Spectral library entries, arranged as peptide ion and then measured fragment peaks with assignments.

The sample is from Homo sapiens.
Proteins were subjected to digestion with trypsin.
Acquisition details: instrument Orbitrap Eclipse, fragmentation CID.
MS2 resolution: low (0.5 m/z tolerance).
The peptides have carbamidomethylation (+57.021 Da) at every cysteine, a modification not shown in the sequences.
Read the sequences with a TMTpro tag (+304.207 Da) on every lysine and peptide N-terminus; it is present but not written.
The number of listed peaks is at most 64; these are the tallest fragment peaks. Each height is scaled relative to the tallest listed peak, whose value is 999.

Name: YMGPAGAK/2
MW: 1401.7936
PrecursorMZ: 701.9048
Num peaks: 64
305.3 73
436.3 63
440.3 115 a1
451.3 999 y1
452.2 104 y1 isotope
468.3 563 b1
469.4 103 b1 isotope
522.4 118 y2
549.6 69
564.4 115
571.4 60 a2
579.4 340 y3
583.3 57
588.4 182
599.3 520 b2
600.3 76 b2 isotope
649.3 72
650.5 86 y4
655.6 83
656.4 340 b3
657.6 73 b3 isotope
661.0 70
666.4 68
669.6 566
670.5 273
673.5 98
674.5 130
679.4 108
683.4 119
684.3 175
685.3 77
686.3 58
687.8 148
692.9 357 precursor-H2O++
747.5 363 y5
748.5 90 y5 isotope
804.5 720 y6
805.5 140 y6 isotope
824.5 299 b5
825.4 60 b5 isotope
881.4 187 b6
882.6 134 b6 isotope
883.5 60
891.0 69
935.6 684 y7
936.6 169 y7 isotope
951.5 55
952.5 250 b7
967.5 115
973.8 68
974.7 118
1098.6 81
1170.6 57
1173.7 209
1224.7 57
1241.6 306
1242.6 534
1243.7 393
1244.7 331
1245.7 503
1246.7 551
1247.7 759
1248.7 651
1249.8 107
Probability correct: 0.99